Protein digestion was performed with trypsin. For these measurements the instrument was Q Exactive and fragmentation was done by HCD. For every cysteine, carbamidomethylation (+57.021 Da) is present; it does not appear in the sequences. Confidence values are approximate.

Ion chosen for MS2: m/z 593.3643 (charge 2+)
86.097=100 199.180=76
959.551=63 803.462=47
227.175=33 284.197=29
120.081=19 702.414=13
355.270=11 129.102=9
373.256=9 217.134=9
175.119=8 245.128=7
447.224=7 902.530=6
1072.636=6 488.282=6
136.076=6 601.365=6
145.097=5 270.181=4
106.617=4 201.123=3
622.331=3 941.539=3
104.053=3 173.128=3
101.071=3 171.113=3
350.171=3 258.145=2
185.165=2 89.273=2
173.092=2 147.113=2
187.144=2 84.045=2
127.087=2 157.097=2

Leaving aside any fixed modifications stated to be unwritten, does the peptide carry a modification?
No, nothing to report.

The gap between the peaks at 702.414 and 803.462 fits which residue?
Gap of 101.048 observed, consistent with residue mass 101.048 for threonine (T).

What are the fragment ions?
y1 +R: 175.119
y3 +VV: 373.256
y4 +D: 488.282
y5 +L: 601.365
y6 +T: 702.414
y7 +T: 803.462
y8 +V: 902.530
y9 +G: 959.551
y10 +L: 1072.636
b2 +IL: 227.175
b3 +G: 284.197
y9-H2O: 941.539
a2: 199.180
internal-GV-CO: 129.102
internal-GV: 157.097
internal-LG: 171.113
internal-VT-CO: 173.128
internal-VT: 201.123
internal-GVT: 258.145
internal-LGV: 270.181
immonium L/I: 86.097

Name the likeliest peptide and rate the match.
{"ILGVTTLDVVR": "confident"}

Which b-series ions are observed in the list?
b2 and b3.

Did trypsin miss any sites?
None present.

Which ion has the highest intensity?
m/z 86.097 is immonium L/I: the immonium ion of leucine or isoleucine.

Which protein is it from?
Malate dehydrogenase (PLOB_00047533, A0ABN8PVY9), residues 168 to 178.